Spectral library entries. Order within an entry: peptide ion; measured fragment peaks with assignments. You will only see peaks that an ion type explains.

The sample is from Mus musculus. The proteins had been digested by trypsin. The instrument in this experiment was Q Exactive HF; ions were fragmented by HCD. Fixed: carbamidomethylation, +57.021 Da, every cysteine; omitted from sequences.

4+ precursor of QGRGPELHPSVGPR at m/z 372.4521
101.07 8 a1
102.06 23 immonium E
110.07 100 immonium H
112.09 5 immonium R-NH3
127.09 11 GP-CO internal
129.10 35 VG-CO internal
155.08 8 GP internal
157.10 7 VG internal
158.09 5 a2
175.12 34 y1
185.09 7 PS internal
251.15 7 LH internal
255.15 5 y2-NH3
272.17 12 y2
312.17 8 y3-NH3
325.16 7 b3-NH3
329.19 31 y3
382.18 38 b4-NH3
428.26 17 y4
515.29 35 y5
608.28 17 b6-NH3
612.34 56 y6
625.30 4 b6
720.38 4 b7-H2O
721.37 21 b7-NH3
858.41 6 b8-NH3
Assignment confidence: 99%